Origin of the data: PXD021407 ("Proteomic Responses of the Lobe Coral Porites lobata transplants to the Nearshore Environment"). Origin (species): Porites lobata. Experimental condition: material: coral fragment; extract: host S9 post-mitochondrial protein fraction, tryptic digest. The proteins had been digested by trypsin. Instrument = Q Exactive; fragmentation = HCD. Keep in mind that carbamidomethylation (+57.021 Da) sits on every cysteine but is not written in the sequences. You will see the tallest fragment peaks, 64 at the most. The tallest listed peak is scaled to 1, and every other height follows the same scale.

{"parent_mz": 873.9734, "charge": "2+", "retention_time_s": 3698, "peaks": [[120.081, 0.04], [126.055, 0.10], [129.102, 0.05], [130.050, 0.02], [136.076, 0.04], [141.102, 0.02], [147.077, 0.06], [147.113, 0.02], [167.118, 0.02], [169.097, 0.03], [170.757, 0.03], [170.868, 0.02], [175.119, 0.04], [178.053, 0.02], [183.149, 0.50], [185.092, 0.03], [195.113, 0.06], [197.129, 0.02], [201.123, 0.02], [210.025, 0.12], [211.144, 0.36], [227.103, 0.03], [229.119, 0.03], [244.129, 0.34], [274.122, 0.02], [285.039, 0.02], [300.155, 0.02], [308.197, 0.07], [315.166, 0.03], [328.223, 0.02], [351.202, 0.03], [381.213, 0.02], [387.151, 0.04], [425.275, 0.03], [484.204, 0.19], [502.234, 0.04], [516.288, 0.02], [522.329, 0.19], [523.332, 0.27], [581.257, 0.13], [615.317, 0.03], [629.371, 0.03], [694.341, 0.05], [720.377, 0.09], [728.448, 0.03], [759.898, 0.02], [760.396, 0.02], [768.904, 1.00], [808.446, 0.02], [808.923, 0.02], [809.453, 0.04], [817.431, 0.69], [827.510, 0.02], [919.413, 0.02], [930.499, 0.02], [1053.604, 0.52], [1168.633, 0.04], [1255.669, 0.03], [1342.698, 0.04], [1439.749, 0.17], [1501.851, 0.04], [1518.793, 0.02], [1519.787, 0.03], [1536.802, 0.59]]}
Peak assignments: 175.12 y1, 516.29 y4, 629.37 y5, 728.45 y6, 827.51 y7, 1053.60 y9, 1168.63 y10, 1255.67 y11, 1342.70 y12, 1439.75 y13, 720.38 y13++, 1536.80 y14, 768.90 y14++, 817.43 y15++, 211.14 b2, 308.20 b3, 694.34 b7, 1518.79 y14-H2O, 1519.79 y14-NH3, 759.90 y14-H2O++, 760.40 y14-NH3++, 808.92 y15-NH3++, 183.15 a2, 167.12 int. PP-CO, 185.09 int. PS, 195.11 int. PP, 201.12 int. EV-CO, 227.10 int. PE, 229.12 int. EV, 387.15 int. PSSD, 484.20 int. PPSSD, 581.26 int. PPPSSD
Match: LPPPSSDPEVVLNLNR
Assignment confidence: 99%
Mods: none
Bonds covered: 12 of 15
Order taken from the database: P8-E9, N13-N15